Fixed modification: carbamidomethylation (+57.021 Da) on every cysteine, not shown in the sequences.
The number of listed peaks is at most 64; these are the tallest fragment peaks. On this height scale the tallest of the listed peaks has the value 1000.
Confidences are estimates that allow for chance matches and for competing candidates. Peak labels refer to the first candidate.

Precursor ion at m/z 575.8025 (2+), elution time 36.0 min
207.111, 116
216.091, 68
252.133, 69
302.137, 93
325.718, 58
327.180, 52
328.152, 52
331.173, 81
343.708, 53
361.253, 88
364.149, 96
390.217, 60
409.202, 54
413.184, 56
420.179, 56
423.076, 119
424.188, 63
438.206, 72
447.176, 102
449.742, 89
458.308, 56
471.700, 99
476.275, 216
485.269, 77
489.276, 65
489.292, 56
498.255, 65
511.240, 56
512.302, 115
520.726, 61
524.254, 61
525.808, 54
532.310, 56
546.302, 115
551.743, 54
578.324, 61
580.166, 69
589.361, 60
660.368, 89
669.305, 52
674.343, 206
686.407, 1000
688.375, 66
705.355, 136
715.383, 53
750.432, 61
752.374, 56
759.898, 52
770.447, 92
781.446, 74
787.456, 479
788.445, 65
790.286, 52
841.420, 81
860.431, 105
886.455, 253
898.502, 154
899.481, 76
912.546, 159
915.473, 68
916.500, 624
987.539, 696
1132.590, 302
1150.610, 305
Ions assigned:
  207.111 a2
  302.137 internal AET
  328.152 internal ETP
  343.708 y6²⁺
  364.149 b3
  449.742 y8-H2O²⁺
  476.275 y4
  485.269 y9-H2O²⁺
  589.361 y5
  686.407 y6
  787.456 y7
  898.502 y8-H2O
  899.481 y8-NH3
  916.500 y8
  987.539 y9
Proposed sequence: YAETPLDTLK
Chance of being right: 99%
Mass error: -1.1 ppm
Intensity explained: 47%
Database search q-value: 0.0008
Protein: Zinc metalloprotease (CCNA_03619, A0A0H3CCN8)
Neutral mass: 1149.590 Da
Termini: one end was not made by the enzyme
Order not shown by the fragments: D7-K10

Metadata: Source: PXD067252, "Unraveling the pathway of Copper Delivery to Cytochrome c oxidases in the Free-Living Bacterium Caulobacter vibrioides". The sample originates from Caulobacter vibrioides NA1000. Conditions of this sample: strain: NA1000; material: whole cells. Protein digestion was performed with trypsin. The experiment used timsTOF Pro as its mass spectrometer.